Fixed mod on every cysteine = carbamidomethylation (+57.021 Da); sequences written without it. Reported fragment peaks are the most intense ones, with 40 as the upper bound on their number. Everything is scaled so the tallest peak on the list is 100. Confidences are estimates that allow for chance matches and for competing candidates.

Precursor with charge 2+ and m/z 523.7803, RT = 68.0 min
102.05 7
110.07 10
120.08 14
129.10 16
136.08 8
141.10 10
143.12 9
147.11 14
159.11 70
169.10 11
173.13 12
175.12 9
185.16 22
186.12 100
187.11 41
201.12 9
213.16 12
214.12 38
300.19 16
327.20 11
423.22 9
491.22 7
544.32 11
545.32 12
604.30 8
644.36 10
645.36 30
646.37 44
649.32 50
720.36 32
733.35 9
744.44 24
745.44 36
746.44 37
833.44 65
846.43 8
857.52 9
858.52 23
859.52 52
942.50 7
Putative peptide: NVLAPEFEK [confident]
Calculated monoisotopic mass: 1045.5444 Da; Explained intensity: 39%; Backbone bonds with an ion: 5 of 8; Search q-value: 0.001; Precursor neutral mass: 1045.546 Da; Residues whose order the peaks leave open: N1-V2, P5-E6, F7-E8
Peak annotations: 102.05 imm(E); 120.08 imm(F); 129.10 y1-H2O; 147.11 y1; 186.12 a2; 214.12 b2; 327.20 b3; 423.22 y3; 649.32 y5; 720.36 y6; 833.44 y7

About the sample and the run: The digest was prepared with trypsin. Instrument = Orbitrap Exploris 480; fragmentation = HCD.